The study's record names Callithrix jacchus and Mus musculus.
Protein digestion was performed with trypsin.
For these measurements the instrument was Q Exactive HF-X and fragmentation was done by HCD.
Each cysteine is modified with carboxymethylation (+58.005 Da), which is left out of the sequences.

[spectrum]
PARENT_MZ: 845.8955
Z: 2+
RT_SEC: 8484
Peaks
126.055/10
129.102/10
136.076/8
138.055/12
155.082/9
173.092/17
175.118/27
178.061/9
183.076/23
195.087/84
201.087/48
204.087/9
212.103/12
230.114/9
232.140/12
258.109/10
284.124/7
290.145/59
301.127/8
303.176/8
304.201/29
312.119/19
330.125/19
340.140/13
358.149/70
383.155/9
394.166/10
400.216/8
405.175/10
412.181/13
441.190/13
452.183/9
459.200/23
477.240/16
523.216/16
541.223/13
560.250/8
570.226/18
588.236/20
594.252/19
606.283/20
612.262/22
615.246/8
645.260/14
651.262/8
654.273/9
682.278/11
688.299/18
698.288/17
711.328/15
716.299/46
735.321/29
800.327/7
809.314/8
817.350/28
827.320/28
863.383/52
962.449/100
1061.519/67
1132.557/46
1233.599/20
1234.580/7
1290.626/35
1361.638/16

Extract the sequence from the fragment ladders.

Precursor (2+) at m/z 845.8955: neutral mass 1689.776 Da.

y fragments, read from the C-terminus, starting with one water and one proton (19.018):
y1 175.118: +156.100 = R
y2 232.140: +57.022 = G
y3 303.176: +71.036 = A
y5 477.240: +174.064 = a gap consistent with S + S
y6 606.283: +129.043 = E
y7 735.321: +129.038 = E
y8 863.383: +128.062 = Q
y9 962.449: +99.066 = V
y10 1061.519: +99.070 = V
y11 1132.557: +71.038 = A
y12 1233.599: +101.042 = T
y13 1290.626: +57.027 = G
Final y -> MH+: 400.16 = a gap of unknown composition

Beginning at a proton (1.007), read the b ions from the N-terminus:
b2 201.087: +200.080 = possibly A + E
b3 330.125: +129.038 = E

b 330.125 plus y 1290.626 differs from the neutral mass plus two protons by 71.04 = A

Partial sequence: [200.080 Da]EAGTAVVQEE[174.064 Da]AGR.

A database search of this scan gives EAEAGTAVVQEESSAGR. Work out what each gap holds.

200.080 Da is EA, whose residues add up to 200.080.
174.064 Da is SS, whose residues add up to 174.064.
Peptide mass: 1689.781 Da (calculated).

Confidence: 0.99
Ion assignments: 173.092 a2 | 175.118 y1 | 183.076 b2-H2O | 201.087 b2 | 212.103 internal AGT-H2O | 230.114 internal AGT | 232.140 y2 | 258.109 internal QE | 303.176 y3 | 312.119 b3-H2O | 330.125 b3 | 383.155 b4-H2O | 477.240 y5 | 541.223 b6-H2O | 606.283 y6 | 612.262 b7-H2O | 711.328 b8-H2O | 735.321 y7 | 863.383 y8 | 962.449 y9 | 1061.519 y10 | 1132.557 y11 | 1233.599 y12 | 1290.626 y13